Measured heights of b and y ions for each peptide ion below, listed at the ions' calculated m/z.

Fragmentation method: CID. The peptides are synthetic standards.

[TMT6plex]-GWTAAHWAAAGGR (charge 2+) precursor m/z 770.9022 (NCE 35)
```
287.192 | 21 b1
289.162 | 14 y3
344.680 | 14 y7^2
360.199 | 7 y4
413.209 | 14 y8^2
427.230 | 36 b6^2
431.236 | 21 y5
473.271 | 50 b2
502.273 | 43 y6
520.269 | 43 b7^2
555.788 | 100 b8^2
574.319 | 57 b3
591.306 | 79 b9^2
626.825 | 21 b10^2
627.810 | 21 y12^2
645.356 | 64 b4
655.336 | 21 b11^2
683.846 | 43 b12^2
688.353 | 93 y7
716.393 | 93 b5
825.411 | 79 y8
853.452 | 64 b6
896.449 | 64 y9
967.486 | 100 y10
1039.531 | 29 b7
1068.533 | 79 y11
1110.568 | 36 b8
1181.605 | 29 b9
1252.642 | 7 b10
1254.613 | 36 y12
1366.685 | 36 b12
```

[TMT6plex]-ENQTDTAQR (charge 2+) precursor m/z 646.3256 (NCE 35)
```
303.178 | 1 y2
359.213 | 8 b1
374.215 | 2 y3
473.256 | 4 b2
475.262 | 88 y4
590.289 | 4 y5
601.314 | 8 b3
691.337 | 3 y6
702.362 | 5 b4
817.389 | 100 b5
819.396 | 5 y7
918.437 | 7 b6
933.438 | 12 y8
989.474 | 8 b7
1117.532 | 11 b8
```

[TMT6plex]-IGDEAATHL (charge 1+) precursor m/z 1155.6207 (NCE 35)
```
343.254 | 2 b1
370.208 | 1 y3
400.276 | 2 b2
441.246 | 1 y4
512.283 | 3 y5
515.303 | 74 b3
641.325 | 12 y6
644.345 | 48 b4
715.382 | 57 b5
756.352 | 3 y7
786.419 | 88 b6
813.374 | 23 y8
887.467 | 97 b7
1024.526 | 100 b8
```

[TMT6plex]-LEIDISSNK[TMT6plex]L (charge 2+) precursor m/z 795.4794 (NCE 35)
```
343.254 | 13 b1
472.297 | 42 b2
489.360 | 8 y2
585.381 | 16 b3
603.403 | 9 y3
690.435 | 13 y4
700.408 | 100 b4
729.932 | 62 b9^2
777.467 | 46 y5
813.492 | 16 b5
890.551 | 77 y6
900.524 | 10 b6
987.556 | 5 b7
1005.578 | 34 y7
1101.599 | 6 b8
1118.662 | 32 y8
1247.704 | 22 y9
```

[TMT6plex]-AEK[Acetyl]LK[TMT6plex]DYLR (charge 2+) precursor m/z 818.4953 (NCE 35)
```
288.203 | 2 y2
301.207 | 5 b1
430.250 | 11 b2
451.266 | 81 y3
535.852 | 4 b5^2
566.293 | 7 y4
593.366 | 25 b6^2
600.355 | 11 b3
603.874 | 13 y7^2
668.395 | 5 y8^2
674.897 | 11 b7^2
713.440 | 8 b4
731.440 | 30 b8^2
923.551 | 9 y5
1036.635 | 9 y6
1070.697 | 9 b5
1185.724 | 100 b6
1206.741 | 13 y7
1335.783 | 7 y8
1348.788 | 5 b7
1461.872 | 16 b8
```

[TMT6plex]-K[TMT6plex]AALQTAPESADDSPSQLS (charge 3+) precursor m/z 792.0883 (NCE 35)
```
485.826 | 3 b5^2
531.277 | 10 y5
536.350 | 5 b6^2
571.869 | 31 b7^2
618.309 | 5 y6
684.916 | 10 b9^2
728.432 | 8 b10^2
729.502 | 3 b3
733.336 | 5 y7
763.951 | 15 b11^2
821.464 | 10 b12^2
848.363 | 3 y8
878.978 | 23 b13^2
922.494 | 100 b14^2
1006.432 | 3 y10
1014.536 | 10 b16^2
1078.565 | 33 b17^2
1232.528 | 8 y12
```

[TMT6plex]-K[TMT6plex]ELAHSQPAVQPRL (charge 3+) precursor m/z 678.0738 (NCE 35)
```
288.203 | 1 y2
294.218 | 3 b1^2
358.739 | 18 b2^2
385.256 | 6 y3
390.740 | 4 y7^2
415.281 | 11 b3^2
450.800 | 32 b4^2
498.285 | 1 y9^2
513.314 | 9 y4
519.329 | 37 b5^2
562.845 | 37 b6^2
566.815 | 8 y10^2
587.428 | 7 b1
602.333 | 7 y11^2
612.383 | 15 y5
626.874 | 59 b7^2
658.875 | 10 y12^2
683.420 | 3 y6
710.919 | 11 b9^2
716.471 | 9 b2
723.397 | 1 y13^2
760.453 | 17 b10^2
780.473 | 100 y7
824.483 | 24 b11^2
829.555 | 10 b3
873.009 | 6 b12^2
900.592 | 21 b4
908.531 | 15 y8
951.060 | 2 b13^2
995.563 | 33 y9
1037.651 | 3 b5
1124.683 | 3 b6
1132.622 | 8 y10
1203.659 | 2 y11
1252.741 | 2 b7
1316.743 | 2 y12
```

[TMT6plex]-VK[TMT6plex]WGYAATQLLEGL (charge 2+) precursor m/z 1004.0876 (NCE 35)
```
617.871 | 3 b7^2
668.395 | 10 b8^2
686.497 | 5 b2
732.424 | 52 b9^2
773.440 | 12 y7
788.966 | 100 b10^2
839.972 | 76 y13^2
844.477 | 5 y8
845.508 | 50 b11^2
872.576 | 5 b3
910.030 | 84 b12^2
915.515 | 2 y9
929.597 | 5 b4
938.540 | 31 b13^2
1092.661 | 3 b5
1135.599 | 1 y11
1163.698 | 6 b6
1234.735 | 7 b7
1335.782 | 6 b8
1463.841 | 2 b9
1576.925 | 3 b10
1678.937 | 2 y13
```

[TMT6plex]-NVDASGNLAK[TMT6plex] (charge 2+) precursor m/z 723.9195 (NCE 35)
```
344.213 | 19 b1
376.276 | 28 y1
443.282 | 13 b2
445.269 | 2 y7^2
447.313 | 15 y2
552.317 | 1 y9^2
558.308 | 100 b3
560.397 | 10 y3
629.346 | 19 b4
674.440 | 12 y4
716.378 | 65 b5
731.461 | 13 y5
773.399 | 3 b6
818.493 | 16 y6
887.442 | 11 b7
889.530 | 91 y7
1000.526 | 14 b8
1004.557 | 28 y8
1071.563 | 19 b9
1103.626 | 13 y9
```

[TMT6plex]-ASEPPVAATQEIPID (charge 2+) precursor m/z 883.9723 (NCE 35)
```
301.207 | 2 b1
344.182 | 58 y3
388.239 | 2 b2
457.266 | 7 y4
517.282 | 20 b3
586.308 | 2 y5
614.335 | 2 b4
711.387 | 2 b5
714.367 | 3 y6
810.456 | 13 b6
815.415 | 4 y7
952.530 | 10 b8
957.489 | 6 y9
1053.578 | 6 b9
1181.636 | 4 b10
1250.663 | 12 y12
1310.679 | 9 b11
1423.763 | 100 b12
```